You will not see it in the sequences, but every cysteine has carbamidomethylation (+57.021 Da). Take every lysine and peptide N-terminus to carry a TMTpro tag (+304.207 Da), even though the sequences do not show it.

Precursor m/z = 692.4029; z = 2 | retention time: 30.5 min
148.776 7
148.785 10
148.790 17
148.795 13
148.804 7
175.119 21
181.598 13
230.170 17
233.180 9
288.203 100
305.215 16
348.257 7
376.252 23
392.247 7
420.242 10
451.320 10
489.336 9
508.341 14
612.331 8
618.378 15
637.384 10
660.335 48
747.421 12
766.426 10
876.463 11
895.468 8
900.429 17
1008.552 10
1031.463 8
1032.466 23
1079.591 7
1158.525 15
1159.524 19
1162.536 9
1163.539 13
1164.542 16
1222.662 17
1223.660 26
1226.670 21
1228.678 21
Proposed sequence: ALEEEGK
Certainty: confident, 99%
Modified residues: only the fixed ones | Elemental formula: C48[13C]14H104N10[15N]4O20 | Monoisotopic mass: 1382.7902 Da | Protein's organism: Mus musculus | Measured neutral mass: 1382.791 Da | Stretches of unproven order: none
What each peak is:
- 305.215: whole tag
- 348.257: a1
- 376.252: b1
- 451.320: y1
- 489.336: b2
- 508.341: y2
- 618.378: b3
- 637.384: y3
- 747.421: b4
- 766.426: y4
- 876.463: b5
- 895.468: y5
- 1008.552: y6

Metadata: Sample: Mus musculus. Sample conditions: material: liver; mixed channels: liver from 8 mouse strains (129S1/SvImJ, A/J, C57BL/6J, CAST/EiJ, NOD/ShiLtJ, NZO/HlLtJ, PWK/PhJ, WSB/EiJ). Protease used: trypsin. Fragmentation by HCD; spectra measured on Orbitrap Eclipse.